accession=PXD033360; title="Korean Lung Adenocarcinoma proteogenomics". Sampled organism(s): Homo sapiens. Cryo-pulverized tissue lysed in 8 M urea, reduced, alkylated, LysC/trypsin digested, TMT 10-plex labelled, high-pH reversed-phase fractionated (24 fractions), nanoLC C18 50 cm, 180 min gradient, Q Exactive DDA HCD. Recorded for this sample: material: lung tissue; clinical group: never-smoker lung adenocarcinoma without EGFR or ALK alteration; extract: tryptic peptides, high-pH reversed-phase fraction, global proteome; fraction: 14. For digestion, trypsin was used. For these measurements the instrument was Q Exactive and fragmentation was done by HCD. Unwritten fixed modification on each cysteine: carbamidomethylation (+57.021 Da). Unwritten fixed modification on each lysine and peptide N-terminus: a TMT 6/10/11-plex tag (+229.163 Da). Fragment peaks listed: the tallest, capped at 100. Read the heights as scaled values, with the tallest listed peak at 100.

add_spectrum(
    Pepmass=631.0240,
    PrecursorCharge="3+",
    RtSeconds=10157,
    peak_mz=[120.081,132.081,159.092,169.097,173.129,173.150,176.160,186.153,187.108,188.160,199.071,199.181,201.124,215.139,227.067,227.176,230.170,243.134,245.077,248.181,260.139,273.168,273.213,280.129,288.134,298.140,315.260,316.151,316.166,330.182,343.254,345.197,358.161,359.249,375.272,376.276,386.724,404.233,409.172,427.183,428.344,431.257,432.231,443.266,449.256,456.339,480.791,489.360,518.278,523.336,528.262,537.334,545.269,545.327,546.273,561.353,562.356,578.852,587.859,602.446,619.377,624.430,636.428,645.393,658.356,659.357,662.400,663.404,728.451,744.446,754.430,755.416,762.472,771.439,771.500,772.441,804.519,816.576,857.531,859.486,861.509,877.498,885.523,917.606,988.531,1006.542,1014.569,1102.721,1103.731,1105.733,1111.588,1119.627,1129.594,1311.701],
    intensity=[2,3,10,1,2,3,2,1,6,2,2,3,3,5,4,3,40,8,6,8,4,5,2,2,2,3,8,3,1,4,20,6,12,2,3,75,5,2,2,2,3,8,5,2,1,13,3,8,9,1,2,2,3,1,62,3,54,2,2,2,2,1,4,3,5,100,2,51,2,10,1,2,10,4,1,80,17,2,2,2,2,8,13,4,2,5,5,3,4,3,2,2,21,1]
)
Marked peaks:
376.276 → y1
562.356 → y2
663.404 → y3
762.472 → y4
877.498 → y5
1006.542 → y6
1119.627 → y7
345.197 → b1
432.231 → b2
546.273 → b3
659.357 → b4
772.441 → b5
885.523 → b6
1014.569 → b7
1129.594 → b8
359.249 → y1-NH3
545.327 → y2-NH3
273.168 → y2-NH3 2+
645.393 → y3-H2O
859.486 → y5-H2O
988.531 → y6-H2O
528.262 → b3-H2O
754.430 → b5-H2O
755.416 → b5-NH3
1111.588 → b8-H2O
1311.701 → b10-H2O
404.233 → a2
518.278 → a3
744.446 → a5
857.531 → a6
173.129 → int(VT-CO)
199.181 → int(LL-CO)
201.124 → int(VT)
215.139 → int(LE-CO)
227.067 → int(ED-H2O)
227.176 → int(LL)
243.134 → int(LE)
245.077 → int(ED)
260.139 → int(TW-CO)
288.134 → int(TW)
298.140 → int(DVT-H2O)
316.151 → int(DVT)
358.161 → int(LED)
159.092 → imm(W)
230.170 → whole tag
Call: DSNLLLEDVTWK
Estimated probability: 0.99
PTMs: only the fixed ones
Mass error: -0.1 ppm
Backbone bonds with an ion: 11 of 11
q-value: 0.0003
Source protein: Pyruvate dehydrogenase phosphatase regulatory subunit, mitochondrial (PDPR, Q8NCN5)
Protein positions: 609-620
Protein's organism: Homo sapiens
Residues whose order the peaks leave open: none